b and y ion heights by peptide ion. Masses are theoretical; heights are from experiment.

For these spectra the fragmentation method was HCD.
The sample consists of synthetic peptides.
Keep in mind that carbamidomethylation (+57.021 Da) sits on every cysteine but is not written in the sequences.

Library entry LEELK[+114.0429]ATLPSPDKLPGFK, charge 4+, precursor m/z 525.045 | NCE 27
147.113[60] y1
224.631[20] y4++
243.134[280] b2
345.221[20] y6++
351.203[20] y3
362.538[130] y10+++
364.203[40] b5++
372.177[150] b3
400.233[30] y11+++
448.255[170] y4
450.245[40] b7++
451.261[270] y8++
485.261[130] b4
494.777[120] y9++
506.787[60] b8++
538.307[130] y14+++
543.303[999] y10++
561.340[50] y5
576.001[40] y15+++
599.845[240] y11++
619.016[20] y16+++
647.356[20] b11++
650.369[240] y12++
662.030[80] y17+++
685.888[330] y13++
727.398[50] b5
798.436[60] b6
804.461[20] y7
806.956[20] y14++
899.483[90] b7
901.514[200] y8
902.496[120] b16++
988.546[40] y9
1012.567[40] b8
1085.599[80] y10

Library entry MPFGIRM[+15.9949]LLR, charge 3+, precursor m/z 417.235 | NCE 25
175.119[20] y1
437.768[90] y7++
511.302[290] y8++
559.829[999] y9++

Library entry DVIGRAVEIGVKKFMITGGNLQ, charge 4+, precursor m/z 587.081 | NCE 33
147.076[999] y1
215.103[170] b2
260.160[130] y2
328.187[20] b3
420.732[30] b8++
477.274[10] b9++
505.785[40] b10++
541.309[20] b5
555.319[10] b11++
612.346[30] b6
639.033[10] b18+++
654.372[20] y18+++
658.040[40] b19+++
683.414[40] b13++
696.054[430] b20+++
702.378[20] y7
711.073[20] y20+++
711.415[90] b7
733.749[140] b21+++
756.948[30] b14++
822.469[80] b15++
840.457[200] b8
879.011[70] b16++
929.535[30] b17++
953.541[50] b9
986.556[40] b19++
1010.563[50] b10
1043.578[140] b20++
1109.631[40] b11

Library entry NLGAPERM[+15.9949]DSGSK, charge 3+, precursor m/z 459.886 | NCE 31
147.113[100] y1
228.134[160] b2
234.145[50] y2
285.156[40] b3
291.166[30] y3
378.198[240] y4
398.685[30] y7++
463.206[40] y8++
493.225[10] y5
511.732[529] y9++
547.251[110] y10++
575.761[999] y11++
632.304[90] y12++
796.362[20] y7
1022.457[40] y9

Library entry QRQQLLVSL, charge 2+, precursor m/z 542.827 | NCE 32
132.102[200] y1
219.134[789] y2
271.146[160] b4++
285.167[50] b2
318.202[60] y3
327.688[330] b5++
384.230[110] b6++
413.226[30] b3
433.764[10] b7++
477.280[10] b8++
541.284[250] b4
654.368[679] b5
767.452[999] b6
866.521[639] b7
953.553[70] b8

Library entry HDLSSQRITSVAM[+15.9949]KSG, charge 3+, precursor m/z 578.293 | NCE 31
163.071[130] y2
253.093[619] b2
291.166[230] y3
348.173[90] y7++
366.177[100] b3
412.704[60] b7++
438.202[60] y4
453.209[30] b4
469.246[70] b8++
509.239[60] y5
519.770[90] b9++
563.286[300] b10++
612.820[400] b11++
648.339[999] b12++
684.351[110] y13++
721.856[589] b13++
740.893[370] y14++
785.904[90] b14++
798.406[280] y15++
1295.670[40] b12

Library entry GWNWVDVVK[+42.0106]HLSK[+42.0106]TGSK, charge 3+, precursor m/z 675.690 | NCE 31
147.113[210] y1
244.108[699] b2
291.166[60] y3
358.151[210] b3
392.214[70] y4
450.251[70] y8++
535.304[100] y9++
562.320[170] y5
584.838[200] y10++
634.372[300] y11++
649.352[260] y6
691.886[599] y12++
741.420[999] y13++
762.436[300] y7
834.459[320] y14++
891.481[500] y15++
899.495[490] y8
1069.600[300] y9
1168.668[160] y10
1382.764[90] y12